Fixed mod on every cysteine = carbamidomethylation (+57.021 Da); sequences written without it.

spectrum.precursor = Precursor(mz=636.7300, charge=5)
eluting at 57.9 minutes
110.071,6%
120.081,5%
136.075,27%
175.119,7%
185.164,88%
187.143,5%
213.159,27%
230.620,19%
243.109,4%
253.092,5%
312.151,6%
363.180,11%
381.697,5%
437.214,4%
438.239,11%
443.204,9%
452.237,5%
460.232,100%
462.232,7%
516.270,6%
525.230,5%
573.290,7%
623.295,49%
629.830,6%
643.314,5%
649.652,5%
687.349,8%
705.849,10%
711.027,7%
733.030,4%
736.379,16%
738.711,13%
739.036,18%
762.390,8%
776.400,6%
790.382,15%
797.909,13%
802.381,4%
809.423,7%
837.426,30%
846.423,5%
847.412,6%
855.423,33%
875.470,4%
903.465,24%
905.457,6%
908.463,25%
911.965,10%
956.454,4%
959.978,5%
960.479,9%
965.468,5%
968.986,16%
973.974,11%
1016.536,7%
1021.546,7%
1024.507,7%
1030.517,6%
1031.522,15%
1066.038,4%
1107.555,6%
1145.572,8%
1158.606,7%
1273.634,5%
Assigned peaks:
ion	m/z
immonium H	110.071
immonium F	120.081
immonium Y	136.075
y1	175.119
a2	185.164
b2	213.159
y4^2	230.620
int QN	243.109
int HD	253.092
y5^2	312.151
y3	363.180
int DALH	437.214
y4-NH3	443.204
y4	460.232
y5	623.295
y12^2	705.849
y6	736.379
y13^2	762.390
y14^2	797.909
y7	837.426
y15-H2O^2	846.423
y15^2	855.423
y8	908.463
y16^2	911.965
y17-H2O^2	959.978
y17-NH3^2	960.479
y17^2	968.986
y9	1021.546
y18-NH3^2	1024.507
y10	1158.606
y11	1273.634
Plausible peptides:
- VLGSNVREFLQNLDALHDHLATIYPGMR: 0.90
Molecular formula: C141H223N41O41S; Precursor error: -6.6 ppm; Intensity explained: 69%; From protein: Guanylate cyclase soluble subunit beta-1 (GUCY1B1, Q02153); Protein positions: 89-116; Protein's organism: Homo sapiens; Neutral mass: 3178.614 Da; Order not shown by the fragments: V1-L2, G3-Q11, G26-M27

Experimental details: The sample material stems from Homo sapiens. The proteins were cleaved with trypsin. Peptide fragmentation: HCD.